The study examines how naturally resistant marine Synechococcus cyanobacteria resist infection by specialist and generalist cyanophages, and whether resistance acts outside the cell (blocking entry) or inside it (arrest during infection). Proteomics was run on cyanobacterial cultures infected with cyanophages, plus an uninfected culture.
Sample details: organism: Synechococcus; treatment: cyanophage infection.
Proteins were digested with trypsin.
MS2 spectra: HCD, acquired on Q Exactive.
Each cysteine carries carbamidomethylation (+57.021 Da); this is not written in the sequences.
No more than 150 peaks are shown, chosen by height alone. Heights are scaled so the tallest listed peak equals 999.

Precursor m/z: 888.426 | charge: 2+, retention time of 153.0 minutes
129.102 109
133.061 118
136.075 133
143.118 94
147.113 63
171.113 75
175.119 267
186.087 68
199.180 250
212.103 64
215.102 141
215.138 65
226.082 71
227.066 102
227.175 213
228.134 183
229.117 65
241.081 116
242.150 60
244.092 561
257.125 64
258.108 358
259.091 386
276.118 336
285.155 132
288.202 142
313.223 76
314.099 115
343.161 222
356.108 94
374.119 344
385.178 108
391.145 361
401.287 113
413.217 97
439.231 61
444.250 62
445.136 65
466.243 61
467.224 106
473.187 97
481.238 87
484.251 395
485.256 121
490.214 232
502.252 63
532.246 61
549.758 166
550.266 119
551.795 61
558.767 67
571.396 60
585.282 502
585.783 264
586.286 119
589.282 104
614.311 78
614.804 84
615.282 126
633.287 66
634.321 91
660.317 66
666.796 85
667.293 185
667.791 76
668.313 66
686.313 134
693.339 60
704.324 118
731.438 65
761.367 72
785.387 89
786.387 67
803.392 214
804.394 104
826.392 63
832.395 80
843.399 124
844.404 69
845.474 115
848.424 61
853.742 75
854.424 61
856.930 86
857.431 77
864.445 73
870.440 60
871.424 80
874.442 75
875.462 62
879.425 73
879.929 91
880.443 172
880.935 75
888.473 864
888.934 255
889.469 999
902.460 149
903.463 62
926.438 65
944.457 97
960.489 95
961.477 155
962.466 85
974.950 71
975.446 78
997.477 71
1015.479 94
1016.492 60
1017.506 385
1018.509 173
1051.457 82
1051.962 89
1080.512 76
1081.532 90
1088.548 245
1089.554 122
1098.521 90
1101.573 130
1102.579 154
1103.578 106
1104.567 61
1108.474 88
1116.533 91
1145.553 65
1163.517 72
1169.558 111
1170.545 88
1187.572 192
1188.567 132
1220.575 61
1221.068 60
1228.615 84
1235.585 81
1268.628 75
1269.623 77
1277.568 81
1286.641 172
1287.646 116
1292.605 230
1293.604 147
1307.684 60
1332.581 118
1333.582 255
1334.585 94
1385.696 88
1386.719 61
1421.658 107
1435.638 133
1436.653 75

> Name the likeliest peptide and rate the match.
VGQQAPDFTATAVVDQE
Confidence: firm

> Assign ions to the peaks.
a(2) = 129.102, y(2)-18 = 258.108, y(2)-17 = 259.091, y(2) = 276.118, b(3) = 285.155, internal VDQ = 343.161, y(3)-17 = 374.119, y(3) = 391.145, b(4) = 413.217, b(5)-18 = 466.243, b(5)-17 = 467.224, y(4)-17 = 473.187, b(5) = 484.251, b(5) iso1 = 485.256, y(4) = 490.214, y(5) = 589.282, internal PDFTAT = 633.287, y(6) = 660.317, y(7) = 761.367, y(8) = 832.395, b(8) = 843.399, b(8) iso1 = 844.404, parent-18^2 = 879.425, parent-17^2 = 879.929, b(9)-18 = 926.438, b(9) = 944.457, b(10)-18 = 997.477, b(10) = 1015.479, y(10) = 1080.512, b(11)-18 = 1098.521, b(11) = 1116.533, b(12)-18 = 1169.558, b(12)-17 = 1170.545, b(12) = 1187.572, b(12) iso1 = 1188.567, b(13)-18 = 1268.628, b(13)-17 = 1269.623, b(13) = 1286.641, b(13) iso1 = 1287.646, y(12) = 1292.605, y(12) iso1 = 1293.604, b(14) = 1385.696

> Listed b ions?
b3, b4, b5, b8, b9, b10, b11, b12, b13 and b14.